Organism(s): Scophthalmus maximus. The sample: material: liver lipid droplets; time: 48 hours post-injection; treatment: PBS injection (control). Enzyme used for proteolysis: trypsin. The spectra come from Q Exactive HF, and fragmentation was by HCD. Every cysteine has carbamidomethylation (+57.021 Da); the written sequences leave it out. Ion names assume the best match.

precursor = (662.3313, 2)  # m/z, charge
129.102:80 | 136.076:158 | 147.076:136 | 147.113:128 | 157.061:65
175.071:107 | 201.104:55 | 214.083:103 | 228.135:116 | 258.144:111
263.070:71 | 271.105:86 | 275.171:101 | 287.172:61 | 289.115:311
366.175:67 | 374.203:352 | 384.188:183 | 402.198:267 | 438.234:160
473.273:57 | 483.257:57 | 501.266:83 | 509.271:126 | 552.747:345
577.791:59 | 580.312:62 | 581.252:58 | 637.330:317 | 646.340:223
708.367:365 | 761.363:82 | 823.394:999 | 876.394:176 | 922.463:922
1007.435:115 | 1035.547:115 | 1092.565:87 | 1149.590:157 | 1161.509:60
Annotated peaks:
  129.102 y1-H2O
  136.076 imm. Y
  147.076 a2
  147.113 y1
  157.061 b2-H2O
  175.071 b2
  214.083 b3-H2O
  228.135 GGL internal
  258.144 y2-NH3
  271.105 b4-H2O
  275.171 y2
  289.115 b4
  374.203 a5
  384.188 b5-H2O
  402.198 b5
  438.234 y3
  473.273 a6
  483.257 b6-H2O
  501.266 b6
  509.271 y4
  580.312 y5
  637.330 y6
  708.367 y7
  823.394 y8
  922.463 y9
  1035.547 y10
  1092.565 y11
  1149.590 y12
Assignment: SSGGLVDAGAAYQK
Match confidence: 99%
Theoretical neutral mass: 1322.6466 Da
Precursor error: +1.1 ppm
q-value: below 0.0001
Neutral mass: 1322.648 Da
Order not fixed by the main ion series: none
Probably mixed in: YGPMDDPSSVEK (2+), giving y6 646.340, y7 761.363, y8 876.394, y9 1007.435, y11 1161.509